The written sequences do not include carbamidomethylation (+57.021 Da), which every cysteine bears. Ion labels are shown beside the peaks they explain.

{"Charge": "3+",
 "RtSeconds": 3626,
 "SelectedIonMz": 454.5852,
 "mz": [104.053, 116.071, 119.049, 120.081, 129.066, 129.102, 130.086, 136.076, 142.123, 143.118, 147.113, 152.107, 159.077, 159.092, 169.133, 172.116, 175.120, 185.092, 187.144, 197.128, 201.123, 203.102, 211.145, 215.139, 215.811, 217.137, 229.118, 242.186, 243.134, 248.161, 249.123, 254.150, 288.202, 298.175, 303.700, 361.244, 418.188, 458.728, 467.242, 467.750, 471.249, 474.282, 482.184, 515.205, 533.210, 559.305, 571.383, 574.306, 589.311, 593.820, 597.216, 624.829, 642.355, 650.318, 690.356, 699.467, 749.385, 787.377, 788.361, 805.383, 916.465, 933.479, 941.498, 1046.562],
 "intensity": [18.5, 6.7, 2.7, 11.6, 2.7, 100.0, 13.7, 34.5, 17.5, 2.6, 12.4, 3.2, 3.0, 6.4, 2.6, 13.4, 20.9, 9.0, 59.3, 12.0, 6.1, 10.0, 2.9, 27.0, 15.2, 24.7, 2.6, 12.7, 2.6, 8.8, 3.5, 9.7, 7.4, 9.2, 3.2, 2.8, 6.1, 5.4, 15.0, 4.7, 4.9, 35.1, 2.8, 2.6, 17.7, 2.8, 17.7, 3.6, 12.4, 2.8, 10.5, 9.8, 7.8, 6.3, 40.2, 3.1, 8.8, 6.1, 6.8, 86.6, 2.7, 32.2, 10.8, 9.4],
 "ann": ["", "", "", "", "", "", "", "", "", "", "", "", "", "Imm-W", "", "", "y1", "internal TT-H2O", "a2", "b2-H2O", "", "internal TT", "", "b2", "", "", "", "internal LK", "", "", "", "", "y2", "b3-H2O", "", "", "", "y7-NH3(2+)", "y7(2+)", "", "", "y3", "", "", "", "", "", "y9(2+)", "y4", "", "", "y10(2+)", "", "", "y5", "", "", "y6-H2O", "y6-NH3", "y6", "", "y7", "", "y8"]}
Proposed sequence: ITTLKN(deam)TDWLR
Posterior probability: 0.99
Lower-ranked matches: nothing close
Elemental formula: C61H100N16O19 | Calculated monoisotopic mass: 1360.7351 Da | Precursor error: -0.9 ppm | Intensity explained: 50% | Organism: Streptococcus mutans | Measured neutral mass: 1360.734 Da | Stretches of unproven order: none

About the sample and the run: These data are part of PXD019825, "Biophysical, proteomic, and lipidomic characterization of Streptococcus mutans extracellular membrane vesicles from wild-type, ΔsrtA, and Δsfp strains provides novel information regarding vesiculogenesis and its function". This one is from Streptococcus mutans serotype C. Experimental condition: material: cytoplasmic membrane; medium: Terleckyj defined medium; genotype: srtA deletion. The sample was digested using trypsin. The mass spectrometer was Q Exactive HF.